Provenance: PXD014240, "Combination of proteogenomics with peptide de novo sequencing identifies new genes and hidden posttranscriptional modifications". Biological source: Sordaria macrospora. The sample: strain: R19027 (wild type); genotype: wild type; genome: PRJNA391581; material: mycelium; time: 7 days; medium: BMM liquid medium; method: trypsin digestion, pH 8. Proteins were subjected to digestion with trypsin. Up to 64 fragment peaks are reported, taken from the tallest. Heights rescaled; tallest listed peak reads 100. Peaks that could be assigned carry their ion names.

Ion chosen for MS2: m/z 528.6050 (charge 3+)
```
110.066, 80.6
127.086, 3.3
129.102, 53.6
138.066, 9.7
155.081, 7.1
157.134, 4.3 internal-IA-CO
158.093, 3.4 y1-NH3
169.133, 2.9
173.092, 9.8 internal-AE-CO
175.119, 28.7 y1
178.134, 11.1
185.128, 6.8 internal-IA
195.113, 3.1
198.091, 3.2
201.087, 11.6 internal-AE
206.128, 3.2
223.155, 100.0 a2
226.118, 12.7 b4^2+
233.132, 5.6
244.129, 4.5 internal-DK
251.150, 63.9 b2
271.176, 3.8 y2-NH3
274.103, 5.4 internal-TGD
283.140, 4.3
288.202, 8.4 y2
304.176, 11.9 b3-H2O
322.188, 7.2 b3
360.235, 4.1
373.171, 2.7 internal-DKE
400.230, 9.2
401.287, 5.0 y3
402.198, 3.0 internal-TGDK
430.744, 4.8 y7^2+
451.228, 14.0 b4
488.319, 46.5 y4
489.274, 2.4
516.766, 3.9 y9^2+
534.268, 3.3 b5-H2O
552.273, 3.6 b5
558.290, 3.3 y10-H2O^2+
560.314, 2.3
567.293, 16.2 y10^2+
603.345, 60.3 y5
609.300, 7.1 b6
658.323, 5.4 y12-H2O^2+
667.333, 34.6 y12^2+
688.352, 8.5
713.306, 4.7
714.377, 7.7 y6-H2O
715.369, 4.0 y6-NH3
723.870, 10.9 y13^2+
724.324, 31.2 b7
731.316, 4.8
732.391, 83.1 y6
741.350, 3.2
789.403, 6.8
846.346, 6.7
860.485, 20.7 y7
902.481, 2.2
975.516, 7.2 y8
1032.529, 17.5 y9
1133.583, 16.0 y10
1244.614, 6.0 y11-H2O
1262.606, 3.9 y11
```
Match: HIAETGDKEDSLLR (confidence 0.99)
PTMs: none
Calculated monoisotopic mass: 1582.7951 Da
Precursor mass error: -1.2 ppm
Matched intensity: 74%
Taxon: Sordaria macrospora
Order taken from the database: none